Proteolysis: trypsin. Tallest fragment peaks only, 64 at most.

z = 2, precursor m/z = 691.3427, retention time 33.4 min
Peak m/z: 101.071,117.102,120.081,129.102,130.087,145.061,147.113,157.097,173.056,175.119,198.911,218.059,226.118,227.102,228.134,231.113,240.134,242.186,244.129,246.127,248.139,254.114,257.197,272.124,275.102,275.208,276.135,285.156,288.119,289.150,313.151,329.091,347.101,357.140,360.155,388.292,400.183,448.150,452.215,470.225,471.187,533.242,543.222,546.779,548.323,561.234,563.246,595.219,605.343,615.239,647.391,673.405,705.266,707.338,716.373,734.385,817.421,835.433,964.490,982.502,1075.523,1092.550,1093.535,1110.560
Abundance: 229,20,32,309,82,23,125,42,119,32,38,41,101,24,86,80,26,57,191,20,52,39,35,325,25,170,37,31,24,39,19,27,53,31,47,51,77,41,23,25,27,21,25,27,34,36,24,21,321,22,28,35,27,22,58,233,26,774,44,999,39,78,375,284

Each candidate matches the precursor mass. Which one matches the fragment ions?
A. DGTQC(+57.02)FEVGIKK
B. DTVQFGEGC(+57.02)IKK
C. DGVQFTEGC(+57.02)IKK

DGVQFTEGC(+57.02)IKK, labeled C.

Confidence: high
Assigned peaks:
982.502 → y8
835.433 → y7
1093.535 → y9-17
272.124 → b3
605.343 → y5
129.102 → y1-18
1110.560 → y9
734.385 → y6
101.071 → imm. Q
244.129 → a3
275.208 → y2
147.113 → y1
173.056 → b2
228.134 → internal VQ
130.087 → y1-17
1092.550 → y9-18
400.183 → b4
716.373 → y6-18
242.186 → internal IK
347.101 → internal EGC(+57.02)
248.139 → internal QF-28
388.292 → y3
964.490 → y8-18
157.097 → internal GV
448.150 → internal TEGC(+57.02)
218.059 → internal GC(+57.02)
254.114 → b3-18
276.135 → internal QF
257.197 → y2-18
548.323 → y4
120.081 → imm. F
285.156 → internal GVQ
546.779 → y9-18(2+)
329.091 → internal EGC(+57.02)-18
817.421 → y7-18
288.119 → internal TEG
145.061 → a2